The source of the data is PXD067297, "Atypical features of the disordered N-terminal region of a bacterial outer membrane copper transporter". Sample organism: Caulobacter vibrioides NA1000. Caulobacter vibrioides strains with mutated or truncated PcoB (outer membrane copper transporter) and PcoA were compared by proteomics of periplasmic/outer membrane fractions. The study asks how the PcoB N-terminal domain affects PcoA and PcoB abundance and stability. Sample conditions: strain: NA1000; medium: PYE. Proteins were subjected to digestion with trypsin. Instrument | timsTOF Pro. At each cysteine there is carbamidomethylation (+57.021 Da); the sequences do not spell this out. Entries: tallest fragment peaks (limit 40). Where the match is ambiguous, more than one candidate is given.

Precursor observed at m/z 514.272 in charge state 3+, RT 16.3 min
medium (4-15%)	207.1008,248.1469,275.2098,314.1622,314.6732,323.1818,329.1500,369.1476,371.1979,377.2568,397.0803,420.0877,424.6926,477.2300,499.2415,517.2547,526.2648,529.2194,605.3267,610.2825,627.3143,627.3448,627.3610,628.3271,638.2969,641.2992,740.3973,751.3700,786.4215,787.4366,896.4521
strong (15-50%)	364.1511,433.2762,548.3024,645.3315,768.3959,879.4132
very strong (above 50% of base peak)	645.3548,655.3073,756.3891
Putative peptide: KYAYEIQPDGTKK [99%]
Modifications: none
Calculated monoisotopic mass: 1539.7933 Da
Intensity explained: 71%
Backbone bonds with an ion: 7 of 12
Protein: Replicative DNA helicase (CCNA_01737, A0A0H3C7A8)
Residues: 248-260
Neutral mass: 1539.794 Da
Order not fixed by the main ion series: K1-Y4, G10-T11
Peak labels: 275.21 is y_2, 433.28 is y_4, 548.30 is y_5, 645.35 is y_6, 323.18 is y_6²⁺, 526.26 is b_4, 655.31 is b_5, 768.40 is b_6, 896.45 is b_7, 627.34 is y_6-H2O, 628.33 is y_6-NH3, 756.39 is y_7-NH3, 751.37 is b_6-NH3, 627.31 is a_5, 740.40 is a_6, 364.15 is int. AYE, 477.23 is int. AYEI